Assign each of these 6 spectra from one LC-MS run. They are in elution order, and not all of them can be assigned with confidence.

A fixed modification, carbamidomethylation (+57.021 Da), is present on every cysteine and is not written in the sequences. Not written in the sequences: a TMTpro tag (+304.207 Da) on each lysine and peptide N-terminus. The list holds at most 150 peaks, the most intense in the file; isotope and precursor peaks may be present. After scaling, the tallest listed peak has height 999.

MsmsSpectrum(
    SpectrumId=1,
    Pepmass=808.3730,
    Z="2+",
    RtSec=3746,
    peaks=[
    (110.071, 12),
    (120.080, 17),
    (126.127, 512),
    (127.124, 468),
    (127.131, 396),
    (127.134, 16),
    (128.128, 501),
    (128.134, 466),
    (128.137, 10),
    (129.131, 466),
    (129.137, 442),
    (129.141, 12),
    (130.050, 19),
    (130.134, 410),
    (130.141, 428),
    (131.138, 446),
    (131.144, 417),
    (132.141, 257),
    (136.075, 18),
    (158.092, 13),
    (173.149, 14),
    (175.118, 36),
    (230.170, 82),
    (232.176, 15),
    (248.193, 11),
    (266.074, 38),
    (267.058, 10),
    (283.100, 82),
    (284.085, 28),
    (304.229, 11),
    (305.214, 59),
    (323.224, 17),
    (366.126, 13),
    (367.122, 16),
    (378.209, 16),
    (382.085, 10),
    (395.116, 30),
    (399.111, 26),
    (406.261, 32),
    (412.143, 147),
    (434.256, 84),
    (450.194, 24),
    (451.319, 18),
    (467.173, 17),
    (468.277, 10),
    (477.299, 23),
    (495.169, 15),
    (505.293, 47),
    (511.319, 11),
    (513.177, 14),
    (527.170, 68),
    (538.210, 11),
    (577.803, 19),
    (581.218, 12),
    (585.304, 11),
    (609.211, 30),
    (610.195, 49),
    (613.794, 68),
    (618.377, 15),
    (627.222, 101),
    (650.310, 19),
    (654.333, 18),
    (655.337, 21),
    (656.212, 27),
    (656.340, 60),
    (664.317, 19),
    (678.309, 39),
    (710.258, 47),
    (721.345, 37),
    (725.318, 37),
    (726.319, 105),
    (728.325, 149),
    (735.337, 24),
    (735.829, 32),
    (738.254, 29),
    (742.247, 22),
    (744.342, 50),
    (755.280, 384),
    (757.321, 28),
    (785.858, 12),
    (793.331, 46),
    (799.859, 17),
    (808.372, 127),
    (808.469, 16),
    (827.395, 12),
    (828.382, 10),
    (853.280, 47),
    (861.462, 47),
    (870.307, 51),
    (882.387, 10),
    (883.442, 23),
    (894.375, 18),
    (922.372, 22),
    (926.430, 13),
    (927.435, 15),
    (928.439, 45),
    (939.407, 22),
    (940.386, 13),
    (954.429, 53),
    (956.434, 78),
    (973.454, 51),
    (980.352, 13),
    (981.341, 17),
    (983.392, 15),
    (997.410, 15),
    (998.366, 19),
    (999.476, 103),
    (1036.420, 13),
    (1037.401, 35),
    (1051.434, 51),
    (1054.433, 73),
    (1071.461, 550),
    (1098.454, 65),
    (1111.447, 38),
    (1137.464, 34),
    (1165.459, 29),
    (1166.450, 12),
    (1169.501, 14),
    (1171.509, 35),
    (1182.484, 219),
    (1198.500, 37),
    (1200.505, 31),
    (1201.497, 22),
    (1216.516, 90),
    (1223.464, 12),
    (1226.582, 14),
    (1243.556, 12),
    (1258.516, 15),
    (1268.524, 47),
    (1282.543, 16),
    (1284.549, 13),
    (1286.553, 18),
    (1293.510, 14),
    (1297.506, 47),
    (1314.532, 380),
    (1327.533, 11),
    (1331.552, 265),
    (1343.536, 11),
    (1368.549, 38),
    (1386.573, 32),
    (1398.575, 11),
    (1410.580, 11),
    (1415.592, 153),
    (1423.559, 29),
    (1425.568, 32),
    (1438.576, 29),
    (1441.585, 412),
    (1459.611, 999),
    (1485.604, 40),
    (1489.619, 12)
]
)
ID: EALQDVEDENQ, carrying a sodium ion in place of a proton (+21.982 Da) at an undetermined site 90%
What each peak is: 126.13 -> tag reporter, 127.12 -> tag reporter, 127.13 -> tag reporter, 127.13 -> tag reporter, 128.13 -> tag reporter, 128.13 -> tag reporter, 128.14 -> tag reporter, 129.13 -> tag reporter, 129.14 -> tag reporter, 129.14 -> tag reporter, 130.13 -> tag reporter, 130.14 -> tag reporter, 131.14 -> tag reporter, 131.14 -> tag reporter, 132.14 -> tag reporter, 305.21 -> intact tag, 395.12 -> y3-NH3, 406.26 -> a1, 412.14 -> y3, 434.26 -> b1, 477.30 -> a2, 505.29 -> b2, 527.17 -> y4, 618.38 -> b3, 656.21 -> y5, 738.25 -> y6-NH3, 755.28 -> y6, 799.86 -> parent-NH3++, 808.37 -> parent++, 853.28 -> y7-NH3, 861.46 -> b5, 870.31 -> y7, 980.35 -> y8-H2O, 981.34 -> y8-NH3, 998.37 -> y8, 1111.45 -> y9, 1165.46 -> y10-NH3, 1182.48 -> y10

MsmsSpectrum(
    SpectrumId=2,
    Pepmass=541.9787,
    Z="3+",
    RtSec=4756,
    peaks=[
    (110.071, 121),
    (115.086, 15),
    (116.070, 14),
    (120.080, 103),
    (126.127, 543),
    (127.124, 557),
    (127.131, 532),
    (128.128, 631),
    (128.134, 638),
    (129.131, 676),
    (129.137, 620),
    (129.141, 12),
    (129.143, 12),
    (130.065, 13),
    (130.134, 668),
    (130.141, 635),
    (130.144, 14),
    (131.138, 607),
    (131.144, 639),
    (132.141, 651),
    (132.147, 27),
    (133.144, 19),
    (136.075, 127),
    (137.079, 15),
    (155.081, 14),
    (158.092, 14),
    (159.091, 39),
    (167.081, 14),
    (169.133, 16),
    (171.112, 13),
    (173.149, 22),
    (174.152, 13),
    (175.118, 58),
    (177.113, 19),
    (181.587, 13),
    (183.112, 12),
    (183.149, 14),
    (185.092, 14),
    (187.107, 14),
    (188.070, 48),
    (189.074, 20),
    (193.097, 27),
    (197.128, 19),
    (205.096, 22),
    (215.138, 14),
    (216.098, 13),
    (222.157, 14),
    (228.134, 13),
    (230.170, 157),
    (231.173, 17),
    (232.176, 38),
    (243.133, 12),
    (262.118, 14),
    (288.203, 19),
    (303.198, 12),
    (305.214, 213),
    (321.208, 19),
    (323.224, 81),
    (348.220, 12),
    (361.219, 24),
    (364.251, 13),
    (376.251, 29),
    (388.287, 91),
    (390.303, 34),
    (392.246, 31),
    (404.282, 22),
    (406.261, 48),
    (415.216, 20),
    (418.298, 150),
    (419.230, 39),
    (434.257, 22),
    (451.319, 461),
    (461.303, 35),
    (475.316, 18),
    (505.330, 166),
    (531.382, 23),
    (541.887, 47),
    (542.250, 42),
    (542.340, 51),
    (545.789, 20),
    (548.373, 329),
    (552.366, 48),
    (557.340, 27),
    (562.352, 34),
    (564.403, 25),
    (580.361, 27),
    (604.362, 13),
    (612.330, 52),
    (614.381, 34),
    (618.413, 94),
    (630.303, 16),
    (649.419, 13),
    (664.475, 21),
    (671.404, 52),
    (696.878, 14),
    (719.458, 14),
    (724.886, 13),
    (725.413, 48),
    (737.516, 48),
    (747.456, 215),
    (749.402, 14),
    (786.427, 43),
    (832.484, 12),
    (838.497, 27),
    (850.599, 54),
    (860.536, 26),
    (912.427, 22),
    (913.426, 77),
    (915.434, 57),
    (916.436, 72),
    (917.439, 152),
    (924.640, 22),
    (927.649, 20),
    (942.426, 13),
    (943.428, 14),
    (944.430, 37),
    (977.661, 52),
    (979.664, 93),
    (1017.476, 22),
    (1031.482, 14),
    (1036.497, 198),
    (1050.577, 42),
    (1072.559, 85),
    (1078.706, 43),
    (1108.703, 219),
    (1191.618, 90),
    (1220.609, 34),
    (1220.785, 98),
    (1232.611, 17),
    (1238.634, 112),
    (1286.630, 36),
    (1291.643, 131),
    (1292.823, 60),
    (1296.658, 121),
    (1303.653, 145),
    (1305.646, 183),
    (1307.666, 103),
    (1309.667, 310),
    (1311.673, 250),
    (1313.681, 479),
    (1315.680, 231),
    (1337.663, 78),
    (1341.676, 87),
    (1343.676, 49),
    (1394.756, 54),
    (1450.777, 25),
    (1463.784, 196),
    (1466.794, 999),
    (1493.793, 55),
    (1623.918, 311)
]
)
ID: SGYLLPDTK plus a sodium ion in place of a proton (+21.982 Da), site not determined 40%
What each peak is: 126.13 -> tag reporter, 127.12 -> tag reporter, 127.13 -> tag reporter, 128.13 -> tag reporter, 128.13 -> tag reporter, 129.13 -> tag reporter, 129.14 -> tag reporter, 129.14 -> tag reporter, 129.14 -> tag reporter, 130.13 -> tag reporter, 130.14 -> tag reporter, 130.14 -> tag reporter, 131.14 -> tag reporter, 131.14 -> tag reporter, 132.14 -> tag reporter, 132.15 -> tag reporter, 133.14 -> tag reporter, 136.08 -> Y immonium, 137.08 -> Y immonium isotope, 305.21 -> intact tag, 364.25 -> a1, 392.25 -> b1, 451.32 -> y1, 552.37 -> y2, 612.33 -> b3, 725.41 -> b4, 786.43 -> y4, 838.50 -> b5, 1072.56 -> b7, 1623.92 -> parent

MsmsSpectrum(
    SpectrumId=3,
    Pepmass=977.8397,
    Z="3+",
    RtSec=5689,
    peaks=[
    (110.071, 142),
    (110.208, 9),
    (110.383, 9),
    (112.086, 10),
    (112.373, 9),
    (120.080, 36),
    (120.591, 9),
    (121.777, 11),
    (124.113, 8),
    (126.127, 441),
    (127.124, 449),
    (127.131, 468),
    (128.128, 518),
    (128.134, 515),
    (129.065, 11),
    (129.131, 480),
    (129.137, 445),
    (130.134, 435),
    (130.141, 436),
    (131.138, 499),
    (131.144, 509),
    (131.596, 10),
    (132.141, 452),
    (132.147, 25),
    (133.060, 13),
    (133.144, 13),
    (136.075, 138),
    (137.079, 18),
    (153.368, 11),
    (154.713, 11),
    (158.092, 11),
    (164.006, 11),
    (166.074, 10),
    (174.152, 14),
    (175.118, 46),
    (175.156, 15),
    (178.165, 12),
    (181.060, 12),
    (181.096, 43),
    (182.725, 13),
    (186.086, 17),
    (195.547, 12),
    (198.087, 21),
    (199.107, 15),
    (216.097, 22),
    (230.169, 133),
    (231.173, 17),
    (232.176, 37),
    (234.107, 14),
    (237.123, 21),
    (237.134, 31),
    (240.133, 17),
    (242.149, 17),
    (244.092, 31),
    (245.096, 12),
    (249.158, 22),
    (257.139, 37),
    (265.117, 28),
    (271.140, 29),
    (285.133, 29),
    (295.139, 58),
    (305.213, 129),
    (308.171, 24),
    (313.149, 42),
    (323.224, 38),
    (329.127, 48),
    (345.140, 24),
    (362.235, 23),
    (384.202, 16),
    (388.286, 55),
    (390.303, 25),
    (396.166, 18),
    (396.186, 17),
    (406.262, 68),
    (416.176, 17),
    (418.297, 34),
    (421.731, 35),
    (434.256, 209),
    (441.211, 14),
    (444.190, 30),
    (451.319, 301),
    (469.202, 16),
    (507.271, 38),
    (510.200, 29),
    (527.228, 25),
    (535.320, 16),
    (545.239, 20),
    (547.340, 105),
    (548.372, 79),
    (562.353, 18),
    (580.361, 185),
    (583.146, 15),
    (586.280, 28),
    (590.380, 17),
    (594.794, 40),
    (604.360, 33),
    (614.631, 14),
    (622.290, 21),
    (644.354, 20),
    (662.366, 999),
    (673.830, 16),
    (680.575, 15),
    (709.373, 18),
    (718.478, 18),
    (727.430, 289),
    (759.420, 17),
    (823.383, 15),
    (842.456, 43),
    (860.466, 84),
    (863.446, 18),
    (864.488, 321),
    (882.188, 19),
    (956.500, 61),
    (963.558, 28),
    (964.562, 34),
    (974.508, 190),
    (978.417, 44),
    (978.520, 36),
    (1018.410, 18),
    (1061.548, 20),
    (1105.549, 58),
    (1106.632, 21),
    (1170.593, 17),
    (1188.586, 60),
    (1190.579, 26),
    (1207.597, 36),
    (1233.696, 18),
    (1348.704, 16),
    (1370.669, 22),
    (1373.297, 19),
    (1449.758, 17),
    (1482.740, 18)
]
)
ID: ELDPTNMTYITN[+0.9840]QAAVHFEK 90%
What each peak is: 110.07 -> H immonium, 120.08 -> F immonium, 126.13 -> tag reporter, 127.12 -> tag reporter, 127.13 -> tag reporter, 128.13 -> tag reporter, 128.13 -> tag reporter, 129.13 -> tag reporter, 129.14 -> tag reporter, 130.13 -> tag reporter, 130.14 -> tag reporter, 131.14 -> tag reporter, 131.14 -> tag reporter, 132.14 -> tag reporter, 132.15 -> tag reporter, 133.14 -> tag reporter, 136.08 -> Y immonium, 137.08 -> Y immonium isotope, 181.10 -> int PT-H2O, 198.09 -> int TN-H2O, 199.11 -> int PT, 216.10 -> int TN, 237.12 -> int TY-CO, 237.13 -> int VH, 242.15 -> int AAV, 244.09 -> int N[+0.9840]Q, 245.10 -> int N[+0.9840]Q isotope, 257.14 -> int HF-CO, 265.12 -> int TY, 271.14 -> int QAA, 285.13 -> int HF, 295.14 -> int PTN-H2O, 305.21 -> intact tag, 308.17 -> int AVH, 313.15 -> int PTN, 345.14 -> int TN[+0.9840]Q, 384.20 -> int VHF, 406.26 -> a1, 416.18 -> int TN[+0.9840]QA, 434.26 -> b1, 444.19 -> int PTNM, 451.32 -> y1, 510.20 -> int NMTY, 545.24 -> int PTNMT, 547.34 -> b2, 562.35 -> y2-H2O, 580.36 -> y2, 644.35 -> b3-H2O, 662.37 -> b3, 727.43 -> y3, 759.42 -> b4, 842.46 -> b5-H2O, 860.47 -> b5, 864.49 -> y4, 956.50 -> b6-H2O, 963.56 -> y5, 964.56 -> y5 isotope, 974.51 -> b6, 1105.55 -> b7, 1188.59 -> b8-H2O, 1233.70 -> y8, 1348.70 -> y9, 1449.76 -> y10, 1482.74 -> b10

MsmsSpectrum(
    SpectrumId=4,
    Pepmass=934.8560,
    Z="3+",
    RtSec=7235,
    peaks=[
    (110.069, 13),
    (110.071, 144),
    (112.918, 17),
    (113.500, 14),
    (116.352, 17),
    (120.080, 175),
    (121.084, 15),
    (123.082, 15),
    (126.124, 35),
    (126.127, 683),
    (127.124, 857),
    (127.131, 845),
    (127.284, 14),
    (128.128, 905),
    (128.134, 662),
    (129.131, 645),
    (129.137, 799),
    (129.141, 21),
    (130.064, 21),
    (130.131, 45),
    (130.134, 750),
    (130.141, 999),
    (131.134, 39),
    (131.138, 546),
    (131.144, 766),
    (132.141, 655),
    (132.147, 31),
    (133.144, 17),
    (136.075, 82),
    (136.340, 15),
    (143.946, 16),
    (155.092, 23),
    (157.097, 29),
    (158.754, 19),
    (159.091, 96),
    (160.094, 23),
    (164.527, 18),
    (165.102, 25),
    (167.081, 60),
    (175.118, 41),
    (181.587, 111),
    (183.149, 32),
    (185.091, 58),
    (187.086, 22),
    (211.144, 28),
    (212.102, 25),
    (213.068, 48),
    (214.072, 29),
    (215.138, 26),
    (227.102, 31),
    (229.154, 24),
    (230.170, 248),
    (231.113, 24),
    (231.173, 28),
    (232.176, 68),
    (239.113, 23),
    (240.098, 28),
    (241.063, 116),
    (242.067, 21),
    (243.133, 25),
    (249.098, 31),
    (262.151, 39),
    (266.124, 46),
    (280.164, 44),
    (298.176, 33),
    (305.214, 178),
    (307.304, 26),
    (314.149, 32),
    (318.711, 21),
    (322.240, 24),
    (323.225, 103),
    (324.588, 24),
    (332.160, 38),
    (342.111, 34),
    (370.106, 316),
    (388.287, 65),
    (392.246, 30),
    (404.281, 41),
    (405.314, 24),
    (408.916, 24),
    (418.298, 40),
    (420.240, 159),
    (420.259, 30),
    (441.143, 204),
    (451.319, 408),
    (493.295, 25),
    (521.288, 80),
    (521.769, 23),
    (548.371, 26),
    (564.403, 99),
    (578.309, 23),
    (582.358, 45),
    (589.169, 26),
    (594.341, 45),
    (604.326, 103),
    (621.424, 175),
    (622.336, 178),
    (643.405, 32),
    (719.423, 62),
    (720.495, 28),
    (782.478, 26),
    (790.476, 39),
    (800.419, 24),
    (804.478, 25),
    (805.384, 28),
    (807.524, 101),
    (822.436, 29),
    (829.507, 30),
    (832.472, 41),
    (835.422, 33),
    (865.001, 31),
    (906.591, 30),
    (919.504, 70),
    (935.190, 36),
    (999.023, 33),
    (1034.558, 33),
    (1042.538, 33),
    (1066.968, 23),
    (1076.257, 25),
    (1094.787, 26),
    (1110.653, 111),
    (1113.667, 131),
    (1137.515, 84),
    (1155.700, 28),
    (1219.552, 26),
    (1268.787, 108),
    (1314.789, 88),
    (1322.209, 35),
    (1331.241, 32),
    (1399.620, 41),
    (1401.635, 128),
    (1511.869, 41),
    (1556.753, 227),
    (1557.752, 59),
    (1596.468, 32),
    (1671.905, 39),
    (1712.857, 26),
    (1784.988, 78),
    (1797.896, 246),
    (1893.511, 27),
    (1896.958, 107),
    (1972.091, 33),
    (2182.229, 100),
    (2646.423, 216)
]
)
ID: DTTPLSVLCGADIQVVSVGIK plus a sodium ion in place of a proton (+21.982 Da), site not determined 90%
What each peak is: 126.12 -> tag reporter, 126.13 -> tag reporter, 127.12 -> tag reporter, 127.13 -> tag reporter, 128.13 -> tag reporter, 128.13 -> tag reporter, 129.13 -> tag reporter, 129.14 -> tag reporter, 129.14 -> tag reporter, 130.13 -> tag reporter, 130.13 -> tag reporter, 130.14 -> tag reporter, 131.13 -> tag reporter, 131.14 -> tag reporter, 131.14 -> tag reporter, 132.14 -> tag reporter, 132.15 -> tag reporter, 133.14 -> tag reporter, 280.16 -> int PLS-H2O, 298.18 -> int PLS, 305.21 -> intact tag, 392.25 -> a1, 420.24 -> b1, 451.32 -> y1, 493.30 -> a2, 521.29 -> b2, 564.40 -> y2, 594.34 -> a3, 604.33 -> b3-H2O, 621.42 -> y3, 622.34 -> b3, 720.50 -> y4, 804.48 -> a5, 807.52 -> y5, 832.47 -> b5, 906.59 -> y6, 919.50 -> b6, 1511.87 -> y12, 1556.75 -> b12, 1557.75 -> b12 isotope, 1671.91 -> y13, 1784.99 -> y14, 1797.90 -> b14, 1896.96 -> b15

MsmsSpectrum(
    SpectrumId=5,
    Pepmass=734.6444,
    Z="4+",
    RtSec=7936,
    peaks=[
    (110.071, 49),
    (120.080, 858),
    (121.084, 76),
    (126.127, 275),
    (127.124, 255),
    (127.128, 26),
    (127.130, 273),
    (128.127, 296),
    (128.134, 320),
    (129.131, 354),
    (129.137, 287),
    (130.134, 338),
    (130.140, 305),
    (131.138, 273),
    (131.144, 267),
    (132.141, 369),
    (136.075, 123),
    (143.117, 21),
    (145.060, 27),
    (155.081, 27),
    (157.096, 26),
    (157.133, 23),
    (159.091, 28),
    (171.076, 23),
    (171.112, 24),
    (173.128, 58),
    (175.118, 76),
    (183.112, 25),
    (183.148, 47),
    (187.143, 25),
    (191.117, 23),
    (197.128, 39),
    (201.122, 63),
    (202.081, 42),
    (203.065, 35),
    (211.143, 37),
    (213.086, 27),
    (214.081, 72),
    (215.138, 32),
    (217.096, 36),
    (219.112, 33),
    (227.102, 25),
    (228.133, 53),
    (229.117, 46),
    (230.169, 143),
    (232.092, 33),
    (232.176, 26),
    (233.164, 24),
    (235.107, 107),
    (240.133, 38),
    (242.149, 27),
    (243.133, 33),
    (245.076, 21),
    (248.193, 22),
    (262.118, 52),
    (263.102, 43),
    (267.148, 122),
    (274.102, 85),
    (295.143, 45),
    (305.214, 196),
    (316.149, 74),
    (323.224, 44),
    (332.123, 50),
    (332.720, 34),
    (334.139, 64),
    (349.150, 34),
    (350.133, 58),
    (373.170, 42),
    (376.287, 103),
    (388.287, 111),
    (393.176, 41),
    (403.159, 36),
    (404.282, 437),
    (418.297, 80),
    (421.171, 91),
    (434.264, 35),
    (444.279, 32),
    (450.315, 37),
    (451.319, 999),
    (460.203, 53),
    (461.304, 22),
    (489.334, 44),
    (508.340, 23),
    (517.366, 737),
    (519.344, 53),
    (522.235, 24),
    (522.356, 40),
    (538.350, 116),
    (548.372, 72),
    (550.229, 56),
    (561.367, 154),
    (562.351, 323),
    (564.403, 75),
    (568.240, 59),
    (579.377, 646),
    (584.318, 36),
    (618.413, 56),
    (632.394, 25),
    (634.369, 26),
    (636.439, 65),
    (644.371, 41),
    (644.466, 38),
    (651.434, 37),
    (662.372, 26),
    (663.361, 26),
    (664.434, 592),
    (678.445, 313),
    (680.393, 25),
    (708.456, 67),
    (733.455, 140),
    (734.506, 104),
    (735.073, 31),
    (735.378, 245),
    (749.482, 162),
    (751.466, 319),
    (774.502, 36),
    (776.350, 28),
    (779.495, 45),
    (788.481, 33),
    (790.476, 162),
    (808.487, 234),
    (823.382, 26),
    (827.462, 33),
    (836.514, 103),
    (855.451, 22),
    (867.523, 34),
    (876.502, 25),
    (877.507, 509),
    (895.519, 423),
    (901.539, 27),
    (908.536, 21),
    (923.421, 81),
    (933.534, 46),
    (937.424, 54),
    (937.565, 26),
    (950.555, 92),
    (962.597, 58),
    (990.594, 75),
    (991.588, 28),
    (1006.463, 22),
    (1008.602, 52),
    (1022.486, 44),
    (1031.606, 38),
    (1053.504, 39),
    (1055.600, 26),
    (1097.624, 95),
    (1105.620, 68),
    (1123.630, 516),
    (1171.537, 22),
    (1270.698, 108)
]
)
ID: VIFSGSLDFFSDAFFNSAVQK with an M+1 precursor 99%
What each peak is: 120.08 -> F immonium, 121.08 -> F immonium isotope, 126.13 -> tag reporter, 127.12 -> tag reporter, 127.13 -> tag reporter, 127.13 -> tag reporter, 128.13 -> tag reporter, 128.13 -> tag reporter, 129.13 -> tag reporter, 129.14 -> tag reporter, 130.13 -> tag reporter, 130.14 -> tag reporter, 131.14 -> tag reporter, 131.14 -> tag reporter, 132.14 -> tag reporter, 143.12 -> int AV-CO, 145.06 -> int SG, 171.11 -> int AV, 173.13 -> int SL-CO, 183.11 -> int SL-H2O, 191.12 -> int AF-CO, 201.12 -> int SL, 202.08 -> int NS, 203.07 -> int SD, 214.08 -> int SGS-H2O, 217.10 -> int FS-H2O, 219.11 -> int AF, 228.13 -> int VQ, 229.12 -> int LD, 232.09 -> int SGS, 235.11 -> int FS, 262.12 -> int FN, 263.10 -> int DF, 267.15 -> int FF-CO, 274.10 -> int SDA, 295.14 -> int FF, 305.21 -> intact tag, 316.15 -> int SLD, 332.12 -> int FSD-H2O, 334.14 -> int DAF, 349.15 -> int FNS, 350.13 -> int FSD, 373.17 -> int GSLD, 376.29 -> a1, 404.28 -> b1, 421.17 -> int FSDA, 451.32 -> y1, 517.37 -> b2, 561.37 -> y2-H2O, 562.35 -> y2-NH3, 579.38 -> y2, 636.44 -> a3, 664.43 -> b3, 678.45 -> y3, 749.48 -> y4, 751.47 -> b4, 790.48 -> b5-H2O, 808.49 -> b5, 836.51 -> y5, 867.52 -> a6, 877.51 -> b6-H2O, 895.52 -> b6, 933.53 -> y6-NH3, 950.56 -> y6, 990.59 -> b7-H2O, 1008.60 -> b7, 1097.62 -> y7, 1105.62 -> b8-H2O, 1123.63 -> b8, 1270.70 -> b9

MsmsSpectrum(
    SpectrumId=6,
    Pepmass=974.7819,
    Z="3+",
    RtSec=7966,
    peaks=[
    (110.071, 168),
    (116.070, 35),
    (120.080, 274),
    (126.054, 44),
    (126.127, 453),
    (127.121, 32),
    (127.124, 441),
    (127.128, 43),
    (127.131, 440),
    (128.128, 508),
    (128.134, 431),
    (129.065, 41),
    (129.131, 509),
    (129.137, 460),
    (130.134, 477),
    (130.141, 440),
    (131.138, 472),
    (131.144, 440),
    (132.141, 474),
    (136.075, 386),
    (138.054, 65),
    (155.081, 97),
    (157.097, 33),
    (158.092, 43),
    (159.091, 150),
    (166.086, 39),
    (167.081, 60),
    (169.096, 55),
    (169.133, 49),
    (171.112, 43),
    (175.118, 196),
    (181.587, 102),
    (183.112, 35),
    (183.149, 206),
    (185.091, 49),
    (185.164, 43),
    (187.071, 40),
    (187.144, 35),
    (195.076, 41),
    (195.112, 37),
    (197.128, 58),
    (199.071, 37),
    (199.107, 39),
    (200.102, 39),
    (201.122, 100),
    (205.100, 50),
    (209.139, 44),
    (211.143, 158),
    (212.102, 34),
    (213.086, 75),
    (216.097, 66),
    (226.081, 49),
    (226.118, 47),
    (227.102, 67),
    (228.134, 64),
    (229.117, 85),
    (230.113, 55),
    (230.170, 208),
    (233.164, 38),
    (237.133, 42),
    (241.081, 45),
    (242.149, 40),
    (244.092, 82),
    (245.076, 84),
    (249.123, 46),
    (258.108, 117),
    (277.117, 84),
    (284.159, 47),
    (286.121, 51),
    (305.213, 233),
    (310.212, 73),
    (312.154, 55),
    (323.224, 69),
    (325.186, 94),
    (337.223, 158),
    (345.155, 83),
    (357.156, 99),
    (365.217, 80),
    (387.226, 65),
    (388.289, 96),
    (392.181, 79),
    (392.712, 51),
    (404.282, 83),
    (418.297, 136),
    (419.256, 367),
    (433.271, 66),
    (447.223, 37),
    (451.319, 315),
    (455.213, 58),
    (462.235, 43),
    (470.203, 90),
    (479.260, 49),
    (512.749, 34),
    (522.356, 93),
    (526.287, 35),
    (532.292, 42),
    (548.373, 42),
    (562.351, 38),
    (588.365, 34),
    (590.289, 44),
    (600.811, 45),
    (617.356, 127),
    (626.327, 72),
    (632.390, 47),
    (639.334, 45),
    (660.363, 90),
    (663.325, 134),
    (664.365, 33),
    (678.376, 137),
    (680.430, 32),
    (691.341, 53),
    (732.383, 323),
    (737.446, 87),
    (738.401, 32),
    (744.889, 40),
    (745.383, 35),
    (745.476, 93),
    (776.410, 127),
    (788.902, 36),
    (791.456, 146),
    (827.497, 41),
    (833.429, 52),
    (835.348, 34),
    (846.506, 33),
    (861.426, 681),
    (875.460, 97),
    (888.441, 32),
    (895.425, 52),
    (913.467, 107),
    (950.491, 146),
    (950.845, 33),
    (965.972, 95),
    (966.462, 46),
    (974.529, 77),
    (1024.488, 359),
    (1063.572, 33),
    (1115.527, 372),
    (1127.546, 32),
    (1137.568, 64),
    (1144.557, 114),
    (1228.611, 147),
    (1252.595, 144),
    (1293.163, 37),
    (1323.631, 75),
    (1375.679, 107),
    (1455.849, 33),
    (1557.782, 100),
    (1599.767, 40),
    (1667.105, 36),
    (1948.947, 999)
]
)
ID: NPTDEYLDAMMNEAPGPINFTMF 90%
What each peak is: 120.08 -> F immonium, 126.13 -> tag reporter, 127.12 -> tag reporter, 127.12 -> tag reporter, 127.13 -> tag reporter, 127.13 -> tag reporter, 128.13 -> tag reporter, 128.13 -> tag reporter, 129.13 -> tag reporter, 129.14 -> tag reporter, 130.13 -> tag reporter, 130.14 -> tag reporter, 131.14 -> tag reporter, 131.14 -> tag reporter, 132.14 -> tag reporter, 136.08 -> Y immonium, 166.09 -> y1, 226.12 -> int APG, 305.21 -> intact tag, 325.19 -> int PIN, 365.22 -> int PGPI, 392.18 -> int YLD, 419.26 -> b1, 479.26 -> int PGPIN, 617.36 -> b3, 626.33 -> int PGPINF, 732.38 -> b4, 833.43 -> a5, 861.43 -> b5, 1024.49 -> b6, 1137.57 -> b7, 1252.60 -> b8, 1323.63 -> b9

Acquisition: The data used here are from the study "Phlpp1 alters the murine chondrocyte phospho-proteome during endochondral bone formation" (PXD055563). Taxon: Mus musculus. Experimental condition: material: chondrocytes; extract: total protein (unenriched); fraction: 12. The digest was prepared with trypsin. The instrument was Orbitrap Fusion Lumos.